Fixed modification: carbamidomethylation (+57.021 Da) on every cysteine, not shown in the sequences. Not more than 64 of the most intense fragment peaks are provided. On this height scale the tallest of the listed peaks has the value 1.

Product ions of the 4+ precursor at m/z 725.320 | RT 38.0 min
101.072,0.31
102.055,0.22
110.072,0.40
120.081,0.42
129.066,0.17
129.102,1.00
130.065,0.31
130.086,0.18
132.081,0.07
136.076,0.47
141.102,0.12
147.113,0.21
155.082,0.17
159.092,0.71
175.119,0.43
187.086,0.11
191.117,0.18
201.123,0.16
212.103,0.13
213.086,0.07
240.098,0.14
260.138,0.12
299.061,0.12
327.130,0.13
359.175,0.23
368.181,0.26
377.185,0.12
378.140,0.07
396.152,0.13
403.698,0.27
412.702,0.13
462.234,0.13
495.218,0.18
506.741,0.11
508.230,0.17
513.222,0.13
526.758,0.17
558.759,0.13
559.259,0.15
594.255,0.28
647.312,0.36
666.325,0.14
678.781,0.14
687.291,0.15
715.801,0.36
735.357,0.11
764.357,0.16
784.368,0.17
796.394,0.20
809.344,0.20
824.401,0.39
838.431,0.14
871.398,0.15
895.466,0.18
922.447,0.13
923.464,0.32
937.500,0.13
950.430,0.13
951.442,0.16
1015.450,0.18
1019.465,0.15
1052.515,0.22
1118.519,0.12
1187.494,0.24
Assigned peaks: 101.072 -> immonium Q | 102.055 -> immonium E | 110.072 -> immonium H | 159.092 -> immonium W | 175.119 -> y1 | 368.181 -> b7-H2O++ | 377.185 -> b7++ | 403.698 -> b8-H2O++ | 412.702 -> b8++ | 462.234 -> b9++ | 508.230 -> y10++ | 526.758 -> b10++ | 594.255 -> y12++ | 647.312 -> y6 | 666.325 -> b6 | 678.781 -> y13-NH3++ | 687.291 -> y13++ | 715.801 -> y14++ | 735.357 -> b7-H2O | 784.368 -> y7 | 824.401 -> b8 | 871.398 -> y8 | 895.466 -> a9 | 923.464 -> b9 | 1015.450 -> y10 | 1052.515 -> b10 | 1187.494 -> y12
Potential peptides: {"RHEVGSSAVEQTWGWGDGSSHGSQAER picked at isotope +1": "uncertain, 55%", "RHEVGSSAVEQ(+0.98)TWGWGDGSSHGSQAER": "outside chance, 35%"}
Neutral mass: 2897.251 Da (M+1 peak)

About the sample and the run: The analysed material came from Homo sapiens. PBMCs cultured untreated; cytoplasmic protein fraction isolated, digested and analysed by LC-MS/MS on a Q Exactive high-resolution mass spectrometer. Recorded for this sample: material: peripheral blood mononuclear cells; treatment: untreated control; extract: cytoplasmic proteins; method: LC-MS/MS, Q Exactive. enzyme=trypsin. These are HCD spectra.